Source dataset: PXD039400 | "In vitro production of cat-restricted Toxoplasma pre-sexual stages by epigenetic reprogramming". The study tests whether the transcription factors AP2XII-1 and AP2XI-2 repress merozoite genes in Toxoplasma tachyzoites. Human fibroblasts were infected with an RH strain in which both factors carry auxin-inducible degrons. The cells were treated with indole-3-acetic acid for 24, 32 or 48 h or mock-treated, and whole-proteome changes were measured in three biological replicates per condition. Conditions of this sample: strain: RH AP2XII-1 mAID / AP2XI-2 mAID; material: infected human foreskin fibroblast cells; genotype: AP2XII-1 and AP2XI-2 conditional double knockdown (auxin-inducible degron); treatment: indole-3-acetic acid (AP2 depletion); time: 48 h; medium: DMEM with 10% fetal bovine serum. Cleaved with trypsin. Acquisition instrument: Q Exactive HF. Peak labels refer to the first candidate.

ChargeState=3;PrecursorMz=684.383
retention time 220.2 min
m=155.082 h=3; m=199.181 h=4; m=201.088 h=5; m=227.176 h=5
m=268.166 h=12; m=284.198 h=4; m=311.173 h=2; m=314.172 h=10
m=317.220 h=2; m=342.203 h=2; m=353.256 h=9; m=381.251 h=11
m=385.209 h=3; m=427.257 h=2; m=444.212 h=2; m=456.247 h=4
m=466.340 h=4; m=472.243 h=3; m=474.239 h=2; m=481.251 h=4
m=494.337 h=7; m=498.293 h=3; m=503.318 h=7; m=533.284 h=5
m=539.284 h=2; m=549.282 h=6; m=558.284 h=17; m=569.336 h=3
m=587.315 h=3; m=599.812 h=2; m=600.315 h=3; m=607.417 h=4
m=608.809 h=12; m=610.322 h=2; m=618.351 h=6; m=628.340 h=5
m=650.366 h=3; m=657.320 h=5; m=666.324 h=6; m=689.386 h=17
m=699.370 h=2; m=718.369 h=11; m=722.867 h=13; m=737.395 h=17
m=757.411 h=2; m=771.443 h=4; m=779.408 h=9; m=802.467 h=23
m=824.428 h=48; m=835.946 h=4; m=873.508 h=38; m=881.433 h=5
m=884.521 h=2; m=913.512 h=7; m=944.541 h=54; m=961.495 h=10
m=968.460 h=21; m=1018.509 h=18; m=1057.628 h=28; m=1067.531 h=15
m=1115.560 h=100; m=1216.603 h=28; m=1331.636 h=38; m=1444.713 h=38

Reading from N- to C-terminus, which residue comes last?
R (arginine).

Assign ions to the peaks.
y5 (650.366) | y6 (737.395) | y7 (824.428) | y8 (961.495) | y8^2+ (481.251) | y9 (1018.509) | y10 (1115.560) | y10^2+ (558.284) | y11 (1216.603) | y11^2+ (608.809) | y12 (1331.636) | y12^2+ (666.324) | y13 (1444.713) | y13^2+ (722.867) | y14^2+ (779.408) | y15^2+ (835.946) | b3 (268.166) | b4 (381.251) | b5 (494.337) | b6 (607.417) | y8-H2O^2+ (472.243) | y10-H2O^2+ (549.282) | y11-H2O^2+ (599.812) | y12-H2O^2+ (657.320) | a4 (353.256) | a5 (466.340) | internal PG (155.082) | internal LL-CO (199.181) | internal LL (227.176) | internal GLL (284.198) | internal IID (342.203)

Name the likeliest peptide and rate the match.
* LPGLLIIDTPGHSSFTNLR: confident

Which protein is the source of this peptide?
Eukaryotic translation initiation factor 5B (BN1205_031600, B9QNC2, Toxoplasma gondii), residues 606 to 624.

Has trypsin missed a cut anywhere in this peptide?
None present.